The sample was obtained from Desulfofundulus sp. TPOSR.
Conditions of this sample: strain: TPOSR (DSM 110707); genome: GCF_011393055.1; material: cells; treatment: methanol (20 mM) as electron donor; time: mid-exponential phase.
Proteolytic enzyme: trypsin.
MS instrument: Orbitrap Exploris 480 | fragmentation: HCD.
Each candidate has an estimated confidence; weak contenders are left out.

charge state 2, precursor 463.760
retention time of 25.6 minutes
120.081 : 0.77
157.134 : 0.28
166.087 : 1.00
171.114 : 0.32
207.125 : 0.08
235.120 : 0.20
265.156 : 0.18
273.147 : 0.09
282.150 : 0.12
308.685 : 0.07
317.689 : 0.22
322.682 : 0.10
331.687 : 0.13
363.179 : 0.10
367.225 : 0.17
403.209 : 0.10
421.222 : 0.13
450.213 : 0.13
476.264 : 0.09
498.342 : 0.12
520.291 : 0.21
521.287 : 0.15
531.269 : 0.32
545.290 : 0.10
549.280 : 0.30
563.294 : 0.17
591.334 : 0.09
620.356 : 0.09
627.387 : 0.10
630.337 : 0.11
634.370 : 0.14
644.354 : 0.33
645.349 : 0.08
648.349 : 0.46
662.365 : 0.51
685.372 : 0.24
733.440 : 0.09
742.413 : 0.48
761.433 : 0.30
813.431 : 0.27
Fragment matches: y1 = 166.087 | y2 = 265.156 | y6 = 685.372 | y8 = 813.431 | b2 = 171.114 | b5 = 476.264 | b6 = 563.294 | b6 2+ = 282.150 | b7 = 662.365 | b7 2+ = 331.687 | b8 = 761.433 | b6-H2O = 545.290 | b6-H2O 2+ = 273.147 | b7-H2O = 644.354 | b7-H2O 2+ = 322.682 | a7 = 634.370 | a8 = 733.440 | int(PH-CO) = 207.125 | int(PH) = 235.120 | int(GAPH) = 363.179 | int(PHSV) = 421.222 | int(PHSVV) = 520.291 | immonium F = 120.081
Hits: {"IGAPHSVVF": 0.99}
Modifications: none
Monoisotopic mass: 925.5022 Da
Source protein: Acetyl-coenzyme A synthetase (acsA, A0A1M6ANU2)
Position in protein: 160-168
Neutral mass: 925.505 Da
Cleavage: one end was not made by the enzyme
Order taken from the database: P4-H5